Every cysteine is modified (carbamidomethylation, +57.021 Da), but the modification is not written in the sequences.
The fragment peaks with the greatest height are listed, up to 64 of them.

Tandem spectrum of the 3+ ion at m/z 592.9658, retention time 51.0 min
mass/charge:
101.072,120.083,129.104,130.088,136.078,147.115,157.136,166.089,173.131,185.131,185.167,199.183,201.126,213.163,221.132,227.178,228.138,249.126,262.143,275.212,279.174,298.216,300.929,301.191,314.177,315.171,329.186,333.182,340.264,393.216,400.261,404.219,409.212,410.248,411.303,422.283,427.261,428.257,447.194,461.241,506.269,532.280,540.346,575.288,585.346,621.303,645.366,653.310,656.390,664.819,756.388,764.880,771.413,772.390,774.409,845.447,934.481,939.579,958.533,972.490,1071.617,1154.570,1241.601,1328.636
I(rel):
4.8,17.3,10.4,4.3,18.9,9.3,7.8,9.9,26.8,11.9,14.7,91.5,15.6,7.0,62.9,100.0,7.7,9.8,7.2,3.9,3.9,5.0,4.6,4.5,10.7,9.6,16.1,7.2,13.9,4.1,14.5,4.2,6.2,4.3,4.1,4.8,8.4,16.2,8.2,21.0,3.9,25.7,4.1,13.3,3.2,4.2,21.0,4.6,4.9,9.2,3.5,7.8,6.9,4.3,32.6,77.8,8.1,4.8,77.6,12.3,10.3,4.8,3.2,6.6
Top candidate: TFSLSSGYYDAYFKK (99%)
PTMs: none | Calculated monoisotopic mass: 1775.8407 Da | Precursor error: +19.6 ppm | Matched intensity: 21% | Bonds covered: 11 of 14 | Precursor neutral mass: 1775.876 Da | Peptide ends: one end was not made by the enzyme
Matched peaks: imm F 120.083 | y1-H2O 129.104 | y1-NH3 130.088 | imm Y 136.078 | y1 147.115 | a2 221.132 | b2 249.126 | y2 275.212 | y3 422.283 | y4 585.346 | y10^2+ 621.303 | y5 656.390 | y11^2+ 664.819 | y13^2+ 764.880 | y6 771.413 | y7 934.481 | y9 1154.570 | y10 1241.601 | y11 1328.636

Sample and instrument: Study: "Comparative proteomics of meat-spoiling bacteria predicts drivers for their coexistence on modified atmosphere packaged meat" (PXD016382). Experimental condition: material: bacterial cells; medium: meat simulation medium; time: exponential growth phase. Protease: trypsin. Acquisition details: instrument Q Exactive HF-X, fragmentation HCD.